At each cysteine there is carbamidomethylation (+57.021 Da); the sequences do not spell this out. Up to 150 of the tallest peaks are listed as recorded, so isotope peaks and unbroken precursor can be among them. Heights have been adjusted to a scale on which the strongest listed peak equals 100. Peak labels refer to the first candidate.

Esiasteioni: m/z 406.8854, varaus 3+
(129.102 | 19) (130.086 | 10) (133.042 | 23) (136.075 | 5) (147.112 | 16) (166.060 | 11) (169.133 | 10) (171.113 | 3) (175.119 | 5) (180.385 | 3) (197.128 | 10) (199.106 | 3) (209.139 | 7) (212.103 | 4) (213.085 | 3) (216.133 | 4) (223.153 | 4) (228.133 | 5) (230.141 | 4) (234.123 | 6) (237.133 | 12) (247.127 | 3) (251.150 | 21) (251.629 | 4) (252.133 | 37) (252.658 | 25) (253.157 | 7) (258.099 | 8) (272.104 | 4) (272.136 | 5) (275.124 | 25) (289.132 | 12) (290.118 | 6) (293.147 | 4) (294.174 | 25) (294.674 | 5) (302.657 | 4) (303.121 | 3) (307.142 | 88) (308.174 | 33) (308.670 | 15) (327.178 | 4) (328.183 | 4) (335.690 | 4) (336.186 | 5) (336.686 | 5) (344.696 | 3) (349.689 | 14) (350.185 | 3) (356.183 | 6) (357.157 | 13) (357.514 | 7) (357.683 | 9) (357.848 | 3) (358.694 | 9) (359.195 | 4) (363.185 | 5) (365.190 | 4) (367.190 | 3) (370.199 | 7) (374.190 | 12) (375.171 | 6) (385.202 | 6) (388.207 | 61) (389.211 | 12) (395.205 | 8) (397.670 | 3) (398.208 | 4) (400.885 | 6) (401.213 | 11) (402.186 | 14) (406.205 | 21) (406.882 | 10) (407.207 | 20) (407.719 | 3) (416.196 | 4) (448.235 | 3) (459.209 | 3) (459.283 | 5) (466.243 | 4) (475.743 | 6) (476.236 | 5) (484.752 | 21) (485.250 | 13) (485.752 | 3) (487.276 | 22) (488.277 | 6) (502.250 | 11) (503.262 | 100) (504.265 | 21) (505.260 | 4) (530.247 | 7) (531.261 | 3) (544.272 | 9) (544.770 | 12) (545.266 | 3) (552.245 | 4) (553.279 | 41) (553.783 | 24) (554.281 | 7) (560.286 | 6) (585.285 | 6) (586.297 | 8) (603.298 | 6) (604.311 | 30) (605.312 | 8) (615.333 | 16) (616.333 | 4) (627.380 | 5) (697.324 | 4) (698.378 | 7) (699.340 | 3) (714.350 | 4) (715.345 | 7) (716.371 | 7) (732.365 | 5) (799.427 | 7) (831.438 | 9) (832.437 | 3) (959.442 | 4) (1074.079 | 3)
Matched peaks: y1 +K 147.112, y2 +C 307.142, y4 +PV 503.262, y4²⁺ 252.133, y5 +T 604.311, y5²⁺ 302.657, y6 +Q 732.365, y7 +V 831.438, y8²⁺ +H 484.752, y9²⁺ +H 553.279, b2 +IH 251.150, b3 +H 388.207, b4 +V 487.276, b5 +Q 615.333, b5²⁺ 308.174, b6 +T 716.371, b6²⁺ 358.694, y1-H2O 129.102, y1-NH3 130.086, y2-H2O 289.132, y2-NH3 290.118, y4-H2O 485.250, y5-H2O 586.297, y6-H2O 714.350, y6-NH3 715.345, y6-H2O²⁺ 357.683, y8-H2O²⁺ 475.743, y8-NH3²⁺ 476.236, y9-H2O²⁺ 544.272, y9-NH3²⁺ 544.770, b3-H2O 370.199, b6-H2O 698.378, b6-H2O²⁺ 349.689, b6-NH3²⁺ 350.185, b7-H2O²⁺ 398.208, b8-NH3²⁺ 448.235, a2 223.153, a4 459.283, parent-H2O³⁺ 400.885, parent-NH3³⁺ 401.213, parent³⁺ 406.882, internal PV-CO 169.133, internal TP-CO 171.113, internal PV 197.128, internal TP 199.106, internal HV-CO 209.139, internal VQ 228.133, internal HV 237.133, internal HH-CO 247.127, internal HH 275.124, internal PVC 357.157, internal HVQ 365.190, internal HHV 374.190, internal HHVQ 502.250, immonium C(cam) 133.042, b6²⁺ M+1 359.195, b3 M+1 389.211, b4 M+1 488.277, y4 M+1 504.265, y9²⁺ M+1 553.783, y9²⁺ M+2 554.281, y5 M+1 605.312, b5 M+1 616.333, y7 M+1 832.437
Proposed peptide: IHHVQTPVCK
How sure: 0.99
Close rivals: none found
PTMs: only the fixed ones | Formula: C53H87N17O14S | Precursor mass error: +0.4 ppm | Matched intensity: 73% | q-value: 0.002 | Protein: Vitellogenin-6 (vit-6, P18948) | Position in protein: 224-233 | Species: Caenorhabditis elegans | Precursor neutral mass: 1217.634 Da | Stretches of unproven order: P7-V8

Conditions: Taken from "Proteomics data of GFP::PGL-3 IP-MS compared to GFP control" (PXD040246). Organism(s): Caenorhabditis elegans. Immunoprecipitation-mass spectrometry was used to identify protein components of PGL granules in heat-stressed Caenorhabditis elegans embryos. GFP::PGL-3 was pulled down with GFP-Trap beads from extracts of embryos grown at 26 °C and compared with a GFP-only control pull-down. Sample details: material: embryos; treatment: heat stress (26 °C); extract: GFP-Trap immunoprecipitation. The protease used was trypsin. Tandem mass spectra were obtained on Orbitrap Exploris 480 by means of HCD fragmentation.